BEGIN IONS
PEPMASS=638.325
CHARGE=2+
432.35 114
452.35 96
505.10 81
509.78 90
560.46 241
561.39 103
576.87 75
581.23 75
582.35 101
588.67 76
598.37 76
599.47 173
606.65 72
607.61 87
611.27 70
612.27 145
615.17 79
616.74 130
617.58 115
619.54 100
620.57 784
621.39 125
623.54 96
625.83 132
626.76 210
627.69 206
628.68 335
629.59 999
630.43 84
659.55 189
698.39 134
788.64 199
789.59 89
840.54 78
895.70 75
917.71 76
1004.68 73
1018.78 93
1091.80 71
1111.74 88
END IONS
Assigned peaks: 432.35: y4 | 560.46: y5 | 659.55: y6 | 788.64: y7 | 917.71: y8 | 1018.78: y9 | 599.47: b5-H2O | 698.39: b6-H2O | 1111.74: b10-H2O | 629.59: p-H2O 2+ | 561.39: y5 M+1 | 789.59: y7 M+1
Putative peptide: EQTEEVQSVVK (prob. 99%)
PTMs: none
Bonds covered: 6 of 10
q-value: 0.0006
Neutral mass: 1274.635 Da

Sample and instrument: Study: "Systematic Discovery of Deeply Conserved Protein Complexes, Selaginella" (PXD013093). organism=Selaginella moellendorffii. Conditions of this sample: run type: fraction series; material: green tissue; extract: native protein extract, size exclusion chromatography; fraction: SEC fraction 23. Proteins were cut into peptides with trypsin. The peptides were measured on Orbitrap Fusion Lumos. Fragment masses are of low resolution, good to about 0.5 m/z.